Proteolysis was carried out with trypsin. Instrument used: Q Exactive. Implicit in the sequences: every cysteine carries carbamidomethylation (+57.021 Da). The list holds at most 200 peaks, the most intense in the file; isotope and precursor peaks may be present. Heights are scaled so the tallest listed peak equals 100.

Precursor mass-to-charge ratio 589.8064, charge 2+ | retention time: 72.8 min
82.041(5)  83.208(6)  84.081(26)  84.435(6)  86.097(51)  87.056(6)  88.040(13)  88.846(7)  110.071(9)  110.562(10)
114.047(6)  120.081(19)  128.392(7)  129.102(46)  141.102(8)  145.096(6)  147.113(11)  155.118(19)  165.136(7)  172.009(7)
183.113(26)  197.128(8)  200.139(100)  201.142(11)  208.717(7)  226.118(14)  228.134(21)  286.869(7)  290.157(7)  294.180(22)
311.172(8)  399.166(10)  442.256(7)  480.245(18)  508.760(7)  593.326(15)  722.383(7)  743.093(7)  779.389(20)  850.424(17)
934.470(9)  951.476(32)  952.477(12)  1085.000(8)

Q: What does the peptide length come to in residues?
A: The peptide has 11 residues.

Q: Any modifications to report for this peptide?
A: Negative.

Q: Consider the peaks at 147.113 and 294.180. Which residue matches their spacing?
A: Subtraction gives 147.067, which matches the residue mass of phenylalanine (F) (147.068).

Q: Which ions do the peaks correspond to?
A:
ion	m/z
imm K-NH3	84.081
imm L/I	86.097
a1	87.056
imm F	120.081
y1-H2O	129.102
y1	147.113
a2	200.139
a2 isotope	201.142
b2	228.134
y2	294.180
b3-H2O	311.172
y4	480.245
y5	593.326
y7	779.389
y8	850.424
y9	951.476
y9 isotope	952.477

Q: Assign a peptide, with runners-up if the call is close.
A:
#1 NLTAGELGEFK | 99%